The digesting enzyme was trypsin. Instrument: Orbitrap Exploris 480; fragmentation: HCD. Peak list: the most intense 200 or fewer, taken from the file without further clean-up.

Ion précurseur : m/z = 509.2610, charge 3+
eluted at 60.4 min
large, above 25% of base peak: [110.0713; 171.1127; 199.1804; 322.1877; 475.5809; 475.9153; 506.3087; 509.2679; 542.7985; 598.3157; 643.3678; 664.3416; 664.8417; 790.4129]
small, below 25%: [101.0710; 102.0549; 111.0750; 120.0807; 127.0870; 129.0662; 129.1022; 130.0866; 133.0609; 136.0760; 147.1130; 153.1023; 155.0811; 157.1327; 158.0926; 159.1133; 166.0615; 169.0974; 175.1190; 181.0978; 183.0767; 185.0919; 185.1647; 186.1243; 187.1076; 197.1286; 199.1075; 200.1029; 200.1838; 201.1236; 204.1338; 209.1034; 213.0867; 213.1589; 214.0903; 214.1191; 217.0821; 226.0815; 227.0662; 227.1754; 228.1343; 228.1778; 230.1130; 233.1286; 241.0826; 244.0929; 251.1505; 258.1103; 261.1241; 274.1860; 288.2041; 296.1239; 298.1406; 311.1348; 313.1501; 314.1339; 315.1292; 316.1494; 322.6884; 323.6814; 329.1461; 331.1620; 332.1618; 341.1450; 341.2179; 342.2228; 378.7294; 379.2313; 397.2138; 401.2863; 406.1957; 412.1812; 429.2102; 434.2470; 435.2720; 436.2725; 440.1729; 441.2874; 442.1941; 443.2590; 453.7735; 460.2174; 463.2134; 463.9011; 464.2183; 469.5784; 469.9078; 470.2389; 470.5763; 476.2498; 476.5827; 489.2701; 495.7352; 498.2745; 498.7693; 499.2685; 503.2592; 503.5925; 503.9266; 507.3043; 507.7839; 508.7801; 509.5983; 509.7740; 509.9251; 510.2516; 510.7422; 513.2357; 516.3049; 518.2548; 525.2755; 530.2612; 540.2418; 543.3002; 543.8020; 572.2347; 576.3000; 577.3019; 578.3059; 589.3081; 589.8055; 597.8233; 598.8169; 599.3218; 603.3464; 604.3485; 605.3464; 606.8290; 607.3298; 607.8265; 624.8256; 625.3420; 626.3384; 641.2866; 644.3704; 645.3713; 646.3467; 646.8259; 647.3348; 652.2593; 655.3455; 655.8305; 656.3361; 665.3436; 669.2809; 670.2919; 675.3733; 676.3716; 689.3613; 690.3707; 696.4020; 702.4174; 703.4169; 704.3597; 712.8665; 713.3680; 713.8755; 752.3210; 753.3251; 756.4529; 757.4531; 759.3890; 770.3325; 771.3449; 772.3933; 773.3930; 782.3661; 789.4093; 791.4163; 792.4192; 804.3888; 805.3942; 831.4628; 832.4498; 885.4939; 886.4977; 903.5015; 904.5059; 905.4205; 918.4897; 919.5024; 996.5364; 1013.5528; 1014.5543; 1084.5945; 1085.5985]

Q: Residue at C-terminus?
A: The residue is arginine (R).

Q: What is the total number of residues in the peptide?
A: Number of residues: 13.

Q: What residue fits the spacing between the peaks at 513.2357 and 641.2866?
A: With a residue mass of 128.0586, glutamine (Q) matches the gap of 128.0509.

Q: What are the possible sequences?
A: TPDQAQEIHAFIR
Confidence: confident, 99%

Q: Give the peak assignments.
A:
- immonium Q, 101.0710
- immonium E, 102.0549
- immonium H, 110.0713
- immonium H isotope, 111.0750
- immonium F, 120.0807
- y1-NH3, 158.0926
- a2, 171.1127
- y1, 175.1190
- b2-H2O, 181.0978
- int PD-CO, 185.0919
- b2, 199.1075
- int QA, 200.1029
- int HA, 209.1034
- int PD, 213.0867
- int PD isotope, 214.0903
- int QE-CO, 230.1130
- int DQ, 244.0929
- int IH, 251.1505
- int QE, 258.1103
- y2, 288.2041
- b3-H2O, 296.1239
- int AQE-H2O, 311.1348
- b3, 314.1339
- int DQA, 315.1292
- y5++, 322.1877
- y5++ isotope, 322.6884
- int AQE, 329.1461
- int PDQ, 341.1450
- y6++, 378.7294
- y6++ isotope, 379.2313
- int PDQA, 412.1812
- y7-H2O++, 434.2470
- y3, 435.2720
- y3 isotope, 436.2725
- b4, 442.1941
- y12+++, 475.5809
- y12+++ isotope, 475.9153
- y12+++ 2nd isotope, 476.2498
- y12+++ 3rd isotope, 476.5827
- y8-H2O++, 498.2745
- y8-NH3++, 498.7693
- y8-NH3++ isotope, 499.2685
- precursor-H2O+++, 503.2592
- precursor-NH3+++, 503.5925
- precursor-NH3+++ isotope, 503.9266
- y4, 506.3087
- b5, 513.2357
- int PDQAQ, 540.2418
- y9++, 542.7985
- y9++ isotope, 543.3002
- y9++ 2nd isotope, 543.8020
- y10-H2O++, 597.8233
- y10-NH3++, 598.3157
- y10-NH3++ isotope, 598.8169
- y10-NH3++ 2nd isotope, 599.3218
- y10++, 606.8290
- y10++ isotope, 607.3298
- y10++ 2nd isotope, 607.8265
- b6, 641.2866
- y5, 643.3678
- y5 isotope, 644.3704
- y5 2nd isotope, 645.3713
- y11-NH3++, 655.8305
- y11-NH3++ isotope, 656.3361
- y11++, 664.3416
- y11++ isotope, 664.8417
- y11++ 2nd isotope, 665.3436
- int PDQAQE, 669.2809
- y12-NH3++, 704.3597
- y12++, 712.8665
- y12++ isotope, 713.3680
- y12++ 2nd isotope, 713.8755
- b7-H2O, 752.3210
- b7-H2O isotope, 753.3251
- y6, 756.4529
- y6 isotope, 757.4531
- b7, 770.3325
- y7, 885.4939
- y7 isotope, 886.4977
- y8, 1013.5528
- y8 isotope, 1014.5543
- y9, 1084.5945
- y9 isotope, 1085.5985